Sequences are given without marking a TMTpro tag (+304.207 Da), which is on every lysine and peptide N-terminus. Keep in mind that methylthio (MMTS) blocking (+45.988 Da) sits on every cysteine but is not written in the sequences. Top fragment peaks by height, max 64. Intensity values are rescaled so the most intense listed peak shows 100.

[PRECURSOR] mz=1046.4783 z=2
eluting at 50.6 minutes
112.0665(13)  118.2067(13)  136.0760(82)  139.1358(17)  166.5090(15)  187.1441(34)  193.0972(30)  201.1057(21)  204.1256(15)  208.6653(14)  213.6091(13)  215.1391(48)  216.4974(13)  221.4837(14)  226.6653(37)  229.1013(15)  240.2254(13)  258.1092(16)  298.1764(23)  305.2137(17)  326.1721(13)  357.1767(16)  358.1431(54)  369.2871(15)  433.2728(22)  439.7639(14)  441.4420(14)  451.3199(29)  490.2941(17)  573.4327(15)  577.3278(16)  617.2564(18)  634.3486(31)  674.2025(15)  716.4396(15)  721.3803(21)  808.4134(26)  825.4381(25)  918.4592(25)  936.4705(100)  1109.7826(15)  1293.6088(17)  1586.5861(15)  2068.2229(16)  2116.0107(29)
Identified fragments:
ion	m/z
b1 +Q	433.2728
b2 +G	490.2941
b3 +S	577.3278
b4 +G	634.3486
b5 +S	721.3803
b6 +S	808.4134
b7 +Q	936.4705
b10 +PME	1293.6088
b7-H2O	918.4592
internal EVQ	357.1767
internal PME	358.1431
imm(Y)	136.0760
whole tag	305.2137
Candidate: QGSGSSQPMEVQEGYGF
Est. probability: 99%
Other contenders: none
Mods: only the fixed ones
Elemental formula: C83[13C]7H135N21[15N]2O32S
Calculated mass: 2090.9540 Da
Share of listed intensity explained: 42%
Cleavages seen: 8 of 16
Specificity: one end was not made by the enzyme
Order not shown by the fragments: P8-E10, V11-F17

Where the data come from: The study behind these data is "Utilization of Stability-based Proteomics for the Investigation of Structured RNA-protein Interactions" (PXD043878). The sample derives from Homo sapiens. Sample conditions: strain: LNCaP; material: nuclear lysate. Proteins were proteolysed with trypsin. Spectra were acquired by HCD fragmentation; the instrument was Orbitrap Exploris 480.